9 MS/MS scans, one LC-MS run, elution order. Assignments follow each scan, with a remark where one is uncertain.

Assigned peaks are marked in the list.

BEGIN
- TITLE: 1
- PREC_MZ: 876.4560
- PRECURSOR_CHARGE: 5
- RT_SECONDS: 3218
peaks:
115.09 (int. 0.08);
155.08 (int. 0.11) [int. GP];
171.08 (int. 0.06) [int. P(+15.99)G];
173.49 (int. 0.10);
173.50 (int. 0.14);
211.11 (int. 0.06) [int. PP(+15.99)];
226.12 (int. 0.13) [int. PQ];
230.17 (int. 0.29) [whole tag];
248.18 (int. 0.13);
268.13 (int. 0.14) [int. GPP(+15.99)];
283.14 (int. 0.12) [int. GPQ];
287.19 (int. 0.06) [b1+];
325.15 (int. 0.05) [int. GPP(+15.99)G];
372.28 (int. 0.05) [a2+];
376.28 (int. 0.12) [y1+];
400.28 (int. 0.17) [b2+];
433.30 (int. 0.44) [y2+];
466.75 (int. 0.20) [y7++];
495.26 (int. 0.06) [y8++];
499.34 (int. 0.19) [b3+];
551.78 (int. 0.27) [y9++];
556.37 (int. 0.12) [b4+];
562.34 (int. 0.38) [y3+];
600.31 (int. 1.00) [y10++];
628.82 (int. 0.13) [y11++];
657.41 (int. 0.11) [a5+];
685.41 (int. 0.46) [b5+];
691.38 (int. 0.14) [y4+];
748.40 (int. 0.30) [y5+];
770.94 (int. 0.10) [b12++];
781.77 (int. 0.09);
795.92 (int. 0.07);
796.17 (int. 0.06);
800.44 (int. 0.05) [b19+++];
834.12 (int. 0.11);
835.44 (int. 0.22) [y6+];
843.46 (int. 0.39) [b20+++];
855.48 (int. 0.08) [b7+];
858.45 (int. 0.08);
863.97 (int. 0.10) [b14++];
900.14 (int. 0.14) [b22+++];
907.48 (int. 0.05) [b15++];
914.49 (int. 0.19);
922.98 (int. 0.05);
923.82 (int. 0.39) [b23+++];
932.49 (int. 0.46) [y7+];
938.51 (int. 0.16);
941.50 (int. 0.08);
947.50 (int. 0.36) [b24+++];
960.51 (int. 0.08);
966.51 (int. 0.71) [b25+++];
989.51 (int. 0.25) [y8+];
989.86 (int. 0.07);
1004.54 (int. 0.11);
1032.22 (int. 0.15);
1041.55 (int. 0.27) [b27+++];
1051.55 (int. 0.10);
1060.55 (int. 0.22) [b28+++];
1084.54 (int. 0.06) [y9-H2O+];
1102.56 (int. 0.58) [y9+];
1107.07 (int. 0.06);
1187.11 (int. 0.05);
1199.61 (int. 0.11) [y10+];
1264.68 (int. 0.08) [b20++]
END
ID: (+229.16)-GLVGEP(+15.99)GP(+15.99)AGSK(+229.16)GESGNK(+229.16)GEP(+15.99)GAAGPQGPP(+15.99)GPSGEEGK(+229.16)
Est. probability: 0.70

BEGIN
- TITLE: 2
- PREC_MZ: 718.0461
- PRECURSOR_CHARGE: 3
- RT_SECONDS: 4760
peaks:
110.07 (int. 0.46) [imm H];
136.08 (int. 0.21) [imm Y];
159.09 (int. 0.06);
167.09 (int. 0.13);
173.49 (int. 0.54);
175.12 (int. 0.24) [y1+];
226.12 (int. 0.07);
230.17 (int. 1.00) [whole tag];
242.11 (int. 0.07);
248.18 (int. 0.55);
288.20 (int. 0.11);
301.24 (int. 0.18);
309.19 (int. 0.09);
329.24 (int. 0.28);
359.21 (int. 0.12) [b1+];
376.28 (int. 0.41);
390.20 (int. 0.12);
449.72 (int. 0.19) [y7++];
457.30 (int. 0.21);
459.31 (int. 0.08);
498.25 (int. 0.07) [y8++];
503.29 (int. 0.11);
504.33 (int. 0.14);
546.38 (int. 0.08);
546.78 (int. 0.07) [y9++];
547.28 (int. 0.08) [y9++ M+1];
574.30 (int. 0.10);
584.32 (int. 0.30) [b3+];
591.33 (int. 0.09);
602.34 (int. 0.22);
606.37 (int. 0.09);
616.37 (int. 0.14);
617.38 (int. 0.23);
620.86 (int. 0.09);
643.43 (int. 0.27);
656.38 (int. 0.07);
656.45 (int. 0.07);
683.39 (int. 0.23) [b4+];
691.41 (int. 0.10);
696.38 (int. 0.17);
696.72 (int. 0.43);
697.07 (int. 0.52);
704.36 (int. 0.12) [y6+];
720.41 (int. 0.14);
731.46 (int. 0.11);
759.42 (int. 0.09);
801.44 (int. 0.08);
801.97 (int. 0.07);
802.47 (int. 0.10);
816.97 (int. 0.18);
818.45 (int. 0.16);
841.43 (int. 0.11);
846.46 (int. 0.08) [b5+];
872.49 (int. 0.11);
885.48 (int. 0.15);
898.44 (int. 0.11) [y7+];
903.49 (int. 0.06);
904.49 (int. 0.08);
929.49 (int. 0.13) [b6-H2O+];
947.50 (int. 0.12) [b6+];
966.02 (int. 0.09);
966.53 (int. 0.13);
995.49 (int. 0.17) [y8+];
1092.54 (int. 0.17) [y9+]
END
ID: (+229.16)-EPQVYTLPPH(+57.02)AEELSR
Est. probability: 0.75

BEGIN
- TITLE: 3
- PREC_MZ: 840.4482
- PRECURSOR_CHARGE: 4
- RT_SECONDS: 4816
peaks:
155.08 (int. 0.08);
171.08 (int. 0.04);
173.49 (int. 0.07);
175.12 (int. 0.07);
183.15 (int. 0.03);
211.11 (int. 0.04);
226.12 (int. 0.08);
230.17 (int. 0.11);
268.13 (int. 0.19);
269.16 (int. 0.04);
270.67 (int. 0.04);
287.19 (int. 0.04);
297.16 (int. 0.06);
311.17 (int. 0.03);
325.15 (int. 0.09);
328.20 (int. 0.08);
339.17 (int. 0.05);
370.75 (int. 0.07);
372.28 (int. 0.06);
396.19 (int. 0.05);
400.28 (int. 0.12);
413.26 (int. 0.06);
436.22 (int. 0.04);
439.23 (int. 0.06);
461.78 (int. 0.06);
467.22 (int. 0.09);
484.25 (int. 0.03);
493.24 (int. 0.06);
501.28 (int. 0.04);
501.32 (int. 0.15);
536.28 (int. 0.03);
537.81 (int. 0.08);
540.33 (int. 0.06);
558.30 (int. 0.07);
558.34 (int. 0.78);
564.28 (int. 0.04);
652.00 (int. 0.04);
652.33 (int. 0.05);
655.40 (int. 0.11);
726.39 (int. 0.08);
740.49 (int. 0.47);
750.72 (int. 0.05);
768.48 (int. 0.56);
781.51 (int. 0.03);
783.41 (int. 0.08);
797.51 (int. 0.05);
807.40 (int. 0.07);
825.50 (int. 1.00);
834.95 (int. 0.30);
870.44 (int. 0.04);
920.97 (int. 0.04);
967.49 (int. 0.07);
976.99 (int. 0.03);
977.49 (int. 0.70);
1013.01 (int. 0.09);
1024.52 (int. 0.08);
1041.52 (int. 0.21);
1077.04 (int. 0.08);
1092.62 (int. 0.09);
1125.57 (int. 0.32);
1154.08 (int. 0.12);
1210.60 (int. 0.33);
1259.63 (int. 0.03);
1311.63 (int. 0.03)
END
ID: no reliable match

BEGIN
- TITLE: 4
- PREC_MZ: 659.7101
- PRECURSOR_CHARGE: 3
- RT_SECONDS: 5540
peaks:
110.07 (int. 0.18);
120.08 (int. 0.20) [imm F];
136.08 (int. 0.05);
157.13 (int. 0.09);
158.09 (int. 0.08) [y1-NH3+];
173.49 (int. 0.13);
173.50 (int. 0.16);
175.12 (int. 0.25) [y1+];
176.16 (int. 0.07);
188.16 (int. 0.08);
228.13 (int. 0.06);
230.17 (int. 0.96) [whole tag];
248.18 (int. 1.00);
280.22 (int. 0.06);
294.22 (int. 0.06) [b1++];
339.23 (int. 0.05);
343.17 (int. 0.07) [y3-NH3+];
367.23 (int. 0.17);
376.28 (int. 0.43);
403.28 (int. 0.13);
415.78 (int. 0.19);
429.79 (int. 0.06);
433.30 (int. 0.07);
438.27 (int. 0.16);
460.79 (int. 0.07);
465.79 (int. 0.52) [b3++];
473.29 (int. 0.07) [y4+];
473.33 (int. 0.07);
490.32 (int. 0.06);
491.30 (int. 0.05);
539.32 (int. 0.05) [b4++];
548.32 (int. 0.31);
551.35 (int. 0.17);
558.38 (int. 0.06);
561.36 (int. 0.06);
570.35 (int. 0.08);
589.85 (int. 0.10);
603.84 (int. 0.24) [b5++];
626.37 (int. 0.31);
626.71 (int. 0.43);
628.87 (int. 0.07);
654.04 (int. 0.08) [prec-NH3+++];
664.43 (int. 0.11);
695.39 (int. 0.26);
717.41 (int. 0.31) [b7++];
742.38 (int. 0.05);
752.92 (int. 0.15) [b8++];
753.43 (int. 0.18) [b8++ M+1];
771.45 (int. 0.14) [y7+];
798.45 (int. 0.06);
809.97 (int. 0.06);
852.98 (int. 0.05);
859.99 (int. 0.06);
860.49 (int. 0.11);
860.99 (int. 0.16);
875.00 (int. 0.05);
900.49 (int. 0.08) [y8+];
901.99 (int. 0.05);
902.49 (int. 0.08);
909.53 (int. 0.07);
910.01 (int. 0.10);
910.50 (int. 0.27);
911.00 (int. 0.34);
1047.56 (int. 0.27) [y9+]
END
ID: (+229.16)-K(+229.16)K(+100.02)DFELNALNAR
Est. probability: 0.85
Mods: a TMT 6/10/11-plex tag on the N-terminus, a TMT 6/10/11-plex tag on K1 and succinylation on K2
Formula: C82[13C]8H147N21[15N]2O26
Calculated monoisotopic mass: 1976.1097 Da
Precursor mass error: -0.6 ppm

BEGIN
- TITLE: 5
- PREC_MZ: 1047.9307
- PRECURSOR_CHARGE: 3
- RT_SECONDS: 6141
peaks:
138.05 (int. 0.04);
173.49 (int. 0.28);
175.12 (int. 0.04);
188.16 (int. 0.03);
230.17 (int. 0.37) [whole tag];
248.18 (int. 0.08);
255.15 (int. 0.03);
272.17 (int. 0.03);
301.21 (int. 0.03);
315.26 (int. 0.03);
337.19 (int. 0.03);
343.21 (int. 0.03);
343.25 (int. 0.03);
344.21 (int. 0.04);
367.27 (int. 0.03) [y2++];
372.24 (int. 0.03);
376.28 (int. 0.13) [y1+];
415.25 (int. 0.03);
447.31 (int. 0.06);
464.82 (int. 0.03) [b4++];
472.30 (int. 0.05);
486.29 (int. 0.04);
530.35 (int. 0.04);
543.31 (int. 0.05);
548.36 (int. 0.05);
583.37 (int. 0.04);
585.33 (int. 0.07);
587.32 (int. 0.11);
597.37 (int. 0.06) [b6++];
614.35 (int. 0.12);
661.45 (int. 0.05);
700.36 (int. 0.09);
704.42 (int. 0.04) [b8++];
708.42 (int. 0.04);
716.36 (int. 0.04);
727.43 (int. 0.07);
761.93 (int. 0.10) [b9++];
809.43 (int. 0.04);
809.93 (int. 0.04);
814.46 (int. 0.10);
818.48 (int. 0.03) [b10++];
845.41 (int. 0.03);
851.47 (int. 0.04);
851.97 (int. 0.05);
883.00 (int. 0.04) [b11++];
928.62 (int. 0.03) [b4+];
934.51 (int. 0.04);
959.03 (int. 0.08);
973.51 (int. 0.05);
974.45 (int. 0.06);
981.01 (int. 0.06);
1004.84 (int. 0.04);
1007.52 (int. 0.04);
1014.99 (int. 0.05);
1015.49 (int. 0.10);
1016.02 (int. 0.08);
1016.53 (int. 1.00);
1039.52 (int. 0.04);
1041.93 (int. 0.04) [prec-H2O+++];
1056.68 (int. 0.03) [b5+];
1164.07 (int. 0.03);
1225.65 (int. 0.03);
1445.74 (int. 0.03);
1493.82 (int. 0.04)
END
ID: (+229.16)-VK(+229.16)LEQHVDDLEGSLEQ(+0.98)EK(+229.16)K(+229.16)
Est. probability: 0.70
Other candidates: (+229.16)-VK(+229.16)LEQHVDDLEGSLEQEK(+229.16)K(+229.16) as its M+1 isotope (prob. 0.15)
Deamidation and a 13C precursor both add about 1 Da.

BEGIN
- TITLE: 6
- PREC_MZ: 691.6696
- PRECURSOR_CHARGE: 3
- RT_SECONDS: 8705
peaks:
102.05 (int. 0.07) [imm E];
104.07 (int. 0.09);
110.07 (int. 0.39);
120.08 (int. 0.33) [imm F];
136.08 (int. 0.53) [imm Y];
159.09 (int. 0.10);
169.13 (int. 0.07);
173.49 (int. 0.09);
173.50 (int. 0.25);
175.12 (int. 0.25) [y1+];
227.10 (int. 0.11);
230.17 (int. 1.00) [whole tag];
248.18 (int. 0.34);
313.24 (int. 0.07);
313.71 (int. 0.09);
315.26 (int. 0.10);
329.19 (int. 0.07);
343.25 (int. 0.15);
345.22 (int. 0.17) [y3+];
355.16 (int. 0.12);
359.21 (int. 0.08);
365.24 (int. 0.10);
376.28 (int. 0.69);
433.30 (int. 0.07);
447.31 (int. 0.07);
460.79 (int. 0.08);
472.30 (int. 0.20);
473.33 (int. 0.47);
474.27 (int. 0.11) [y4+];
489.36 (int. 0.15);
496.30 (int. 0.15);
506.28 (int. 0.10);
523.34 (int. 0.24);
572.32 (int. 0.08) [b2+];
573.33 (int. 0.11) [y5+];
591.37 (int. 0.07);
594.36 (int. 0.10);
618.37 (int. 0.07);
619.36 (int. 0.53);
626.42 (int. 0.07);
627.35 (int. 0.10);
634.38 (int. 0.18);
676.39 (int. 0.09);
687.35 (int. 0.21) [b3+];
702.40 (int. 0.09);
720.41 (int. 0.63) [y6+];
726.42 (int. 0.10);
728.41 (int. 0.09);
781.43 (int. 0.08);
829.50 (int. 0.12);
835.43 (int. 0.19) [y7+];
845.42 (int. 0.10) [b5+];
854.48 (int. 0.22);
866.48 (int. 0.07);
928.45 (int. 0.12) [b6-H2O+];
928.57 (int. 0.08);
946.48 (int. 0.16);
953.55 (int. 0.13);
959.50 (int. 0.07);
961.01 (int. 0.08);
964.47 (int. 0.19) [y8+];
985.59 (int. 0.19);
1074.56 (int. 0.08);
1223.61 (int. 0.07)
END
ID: (+229.16)-NK(+100.02)DTGTYEDFVEGLR
Est. probability: 0.90
Mods: a TMT 6/10/11-plex tag on the N-terminus and succinylation on K2
Formula: C87[13C]4H138N21[15N]O33
Calculated monoisotopic mass: 2071.9901 Da
Precursor mass error: -1.5 ppm

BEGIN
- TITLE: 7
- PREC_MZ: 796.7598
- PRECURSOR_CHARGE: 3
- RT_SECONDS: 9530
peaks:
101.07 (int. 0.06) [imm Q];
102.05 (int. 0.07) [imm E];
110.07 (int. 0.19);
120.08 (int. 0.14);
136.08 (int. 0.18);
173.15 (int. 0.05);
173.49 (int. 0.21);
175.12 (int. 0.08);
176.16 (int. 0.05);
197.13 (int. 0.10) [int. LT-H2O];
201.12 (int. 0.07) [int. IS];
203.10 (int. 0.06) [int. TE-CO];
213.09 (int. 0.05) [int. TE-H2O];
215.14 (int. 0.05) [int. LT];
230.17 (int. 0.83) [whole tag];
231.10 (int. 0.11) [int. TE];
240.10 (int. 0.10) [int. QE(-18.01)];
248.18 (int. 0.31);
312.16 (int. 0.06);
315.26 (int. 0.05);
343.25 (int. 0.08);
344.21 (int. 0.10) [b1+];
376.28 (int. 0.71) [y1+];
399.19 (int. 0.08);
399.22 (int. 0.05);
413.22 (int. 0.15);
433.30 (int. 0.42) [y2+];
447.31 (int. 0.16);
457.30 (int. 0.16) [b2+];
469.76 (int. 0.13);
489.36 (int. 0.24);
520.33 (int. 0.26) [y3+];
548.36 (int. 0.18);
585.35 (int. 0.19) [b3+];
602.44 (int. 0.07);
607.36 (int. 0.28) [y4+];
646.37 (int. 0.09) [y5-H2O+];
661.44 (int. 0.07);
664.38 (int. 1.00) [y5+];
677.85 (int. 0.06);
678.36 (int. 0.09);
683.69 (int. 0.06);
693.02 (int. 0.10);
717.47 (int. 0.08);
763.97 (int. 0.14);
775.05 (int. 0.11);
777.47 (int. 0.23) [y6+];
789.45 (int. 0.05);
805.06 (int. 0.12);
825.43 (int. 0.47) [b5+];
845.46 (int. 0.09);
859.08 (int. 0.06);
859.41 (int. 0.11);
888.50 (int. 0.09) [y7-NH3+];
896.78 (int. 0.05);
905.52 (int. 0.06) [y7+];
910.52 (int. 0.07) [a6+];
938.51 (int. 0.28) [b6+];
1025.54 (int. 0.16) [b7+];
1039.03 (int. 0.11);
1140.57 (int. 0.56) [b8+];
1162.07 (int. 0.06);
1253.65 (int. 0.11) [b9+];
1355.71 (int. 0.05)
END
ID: (+229.16)-NLQE(-18.01)EISDLTEQLGSSGK(+229.16)
Est. probability: 0.45
Other candidates: (+229.16)-NLQEE(-18.01)ISDLTEQLGSSGK(+229.16) (prob. 0.45)
The fragments leave the site open.

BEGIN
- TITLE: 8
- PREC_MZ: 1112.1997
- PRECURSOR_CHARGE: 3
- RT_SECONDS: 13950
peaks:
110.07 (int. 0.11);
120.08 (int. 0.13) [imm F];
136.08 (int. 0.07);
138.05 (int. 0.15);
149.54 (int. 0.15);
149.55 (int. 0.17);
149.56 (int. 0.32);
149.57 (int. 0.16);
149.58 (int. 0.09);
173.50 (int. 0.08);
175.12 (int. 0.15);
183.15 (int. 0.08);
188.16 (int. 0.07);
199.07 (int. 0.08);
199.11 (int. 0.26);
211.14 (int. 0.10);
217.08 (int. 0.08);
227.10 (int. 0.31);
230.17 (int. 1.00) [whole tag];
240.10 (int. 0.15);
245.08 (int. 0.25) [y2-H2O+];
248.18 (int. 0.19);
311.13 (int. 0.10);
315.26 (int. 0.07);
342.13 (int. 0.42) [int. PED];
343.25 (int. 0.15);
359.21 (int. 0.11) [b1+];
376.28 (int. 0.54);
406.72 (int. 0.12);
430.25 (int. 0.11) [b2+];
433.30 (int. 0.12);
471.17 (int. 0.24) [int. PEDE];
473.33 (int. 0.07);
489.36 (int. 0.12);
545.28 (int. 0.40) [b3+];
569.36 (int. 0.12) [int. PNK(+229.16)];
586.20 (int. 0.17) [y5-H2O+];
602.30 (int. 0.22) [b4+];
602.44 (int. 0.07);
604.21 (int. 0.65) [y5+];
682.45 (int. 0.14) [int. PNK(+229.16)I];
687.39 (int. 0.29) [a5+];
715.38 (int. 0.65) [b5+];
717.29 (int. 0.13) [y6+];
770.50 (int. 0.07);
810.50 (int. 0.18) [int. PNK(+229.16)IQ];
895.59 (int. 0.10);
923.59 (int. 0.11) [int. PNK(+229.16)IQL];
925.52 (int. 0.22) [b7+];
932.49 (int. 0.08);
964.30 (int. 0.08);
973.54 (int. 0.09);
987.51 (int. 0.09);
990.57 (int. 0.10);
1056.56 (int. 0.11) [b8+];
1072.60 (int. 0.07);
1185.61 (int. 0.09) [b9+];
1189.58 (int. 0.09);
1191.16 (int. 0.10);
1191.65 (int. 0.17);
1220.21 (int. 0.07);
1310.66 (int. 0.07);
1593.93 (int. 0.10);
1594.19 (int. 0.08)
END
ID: (+229.16)-EAN(+0.98)GLPLMESNC(+57.02)FDPNK(+229.16)IQLPEDED
Est. probability: 0.90
Mods: a TMT 6/10/11-plex tag on the N-terminus, deamidation on N3, carbamidomethylation on C12 and a TMT 6/10/11-plex tag on K17
Formula: C137[13C]8H226N32[15N]2O51S2
Calculated monoisotopic mass: 3333.5787 Da
Precursor mass error: -0.4 ppm
Species: Sus scrofa

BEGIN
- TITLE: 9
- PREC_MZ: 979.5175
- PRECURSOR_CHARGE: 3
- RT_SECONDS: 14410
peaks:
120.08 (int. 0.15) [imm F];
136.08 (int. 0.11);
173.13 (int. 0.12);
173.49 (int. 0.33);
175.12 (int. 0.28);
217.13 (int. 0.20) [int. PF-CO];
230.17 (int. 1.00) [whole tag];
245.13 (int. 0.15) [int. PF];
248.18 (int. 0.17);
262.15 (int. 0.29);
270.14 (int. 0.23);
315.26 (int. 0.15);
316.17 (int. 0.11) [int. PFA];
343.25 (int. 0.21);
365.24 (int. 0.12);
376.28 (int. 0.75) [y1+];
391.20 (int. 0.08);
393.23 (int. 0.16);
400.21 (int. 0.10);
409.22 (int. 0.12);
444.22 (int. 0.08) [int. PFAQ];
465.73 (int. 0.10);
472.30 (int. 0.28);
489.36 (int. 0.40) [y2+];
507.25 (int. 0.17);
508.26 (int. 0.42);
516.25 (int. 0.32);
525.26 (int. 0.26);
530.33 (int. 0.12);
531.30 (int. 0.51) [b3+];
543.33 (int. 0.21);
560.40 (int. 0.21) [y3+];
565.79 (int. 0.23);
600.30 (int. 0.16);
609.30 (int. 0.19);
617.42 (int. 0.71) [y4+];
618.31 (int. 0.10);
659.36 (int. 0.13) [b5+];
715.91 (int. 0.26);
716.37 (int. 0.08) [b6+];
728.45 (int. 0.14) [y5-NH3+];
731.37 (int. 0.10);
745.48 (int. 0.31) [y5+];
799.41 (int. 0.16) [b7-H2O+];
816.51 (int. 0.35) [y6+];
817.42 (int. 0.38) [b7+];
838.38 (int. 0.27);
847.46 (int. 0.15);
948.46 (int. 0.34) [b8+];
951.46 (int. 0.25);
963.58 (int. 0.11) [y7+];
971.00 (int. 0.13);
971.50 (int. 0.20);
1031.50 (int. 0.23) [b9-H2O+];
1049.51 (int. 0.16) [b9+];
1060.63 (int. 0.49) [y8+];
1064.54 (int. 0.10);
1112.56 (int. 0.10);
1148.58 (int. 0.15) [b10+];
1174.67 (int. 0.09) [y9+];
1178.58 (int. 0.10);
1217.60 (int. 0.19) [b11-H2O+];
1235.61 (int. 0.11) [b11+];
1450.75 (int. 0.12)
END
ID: (+229.16)-VSN(+0.98)GAGTMTVSLVADENPFAQGALK(+229.16)
Est. probability: 0.95
Mods: a TMT 6/10/11-plex tag on the N-terminus, deamidation on N3 and a TMT 6/10/11-plex tag on K25
Formula: C122[13C]8H212N30[15N]2O42S
Calculated monoisotopic mass: 2935.5367 Da
Precursor mass error: -2.0 ppm

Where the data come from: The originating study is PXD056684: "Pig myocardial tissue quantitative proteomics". The sample derives from Sus scrofa domesticus. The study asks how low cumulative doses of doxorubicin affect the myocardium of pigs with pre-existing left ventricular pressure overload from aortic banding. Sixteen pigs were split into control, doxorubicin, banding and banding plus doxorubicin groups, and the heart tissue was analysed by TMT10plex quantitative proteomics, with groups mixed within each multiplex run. Experimental condition: strain: Large White; material: myocardial tissue. Cleavage enzyme: trypsin. Instrument and fragmentation method: Orbitrap Fusion, HCD.